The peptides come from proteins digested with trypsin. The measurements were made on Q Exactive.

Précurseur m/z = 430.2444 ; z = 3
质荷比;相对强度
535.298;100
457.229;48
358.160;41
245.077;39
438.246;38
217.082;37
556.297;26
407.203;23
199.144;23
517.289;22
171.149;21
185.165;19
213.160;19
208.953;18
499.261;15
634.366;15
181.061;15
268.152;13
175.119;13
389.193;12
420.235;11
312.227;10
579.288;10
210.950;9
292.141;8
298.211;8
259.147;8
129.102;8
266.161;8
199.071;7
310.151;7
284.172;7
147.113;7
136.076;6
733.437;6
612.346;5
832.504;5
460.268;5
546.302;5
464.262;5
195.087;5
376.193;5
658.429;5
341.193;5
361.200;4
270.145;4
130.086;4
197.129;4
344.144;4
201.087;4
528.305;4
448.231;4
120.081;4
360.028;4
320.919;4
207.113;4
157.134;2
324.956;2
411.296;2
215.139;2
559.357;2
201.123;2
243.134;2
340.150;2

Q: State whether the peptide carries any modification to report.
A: No, none.

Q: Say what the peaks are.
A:
129.102  y1-H2O
130.086  y1-NH3
147.113  y1
171.149  VV-CO internal
185.165  LV-CO internal
195.087  GH internal
197.129  VP internal
199.144  VV internal
213.160  LV internal
215.139  EL-CO internal
217.082  a2
243.134  EL internal
245.077  b2
266.161  y2-H2O
268.152  y5^2
284.172  y2
292.141  PGH internal
298.211  VVV internal
312.227  LVV internal
340.150  b3-H2O
341.193  y3
358.160  b3
389.193  PPGH internal
411.296  LVVV internal
420.235  y4-H2O
438.246  y4
457.229  b4
528.305  a5
535.298  y5
556.297  b5
634.366  y6
733.437  y7
832.504  y8

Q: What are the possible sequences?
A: DELVVVVPPGHK
Confidence: fairly confident
Likely co-fragmented peptide: VRNEIVDAAFR (3+), giving y1 175.119, y4 464.262, b4 499.261, y5 579.288, b5 612.346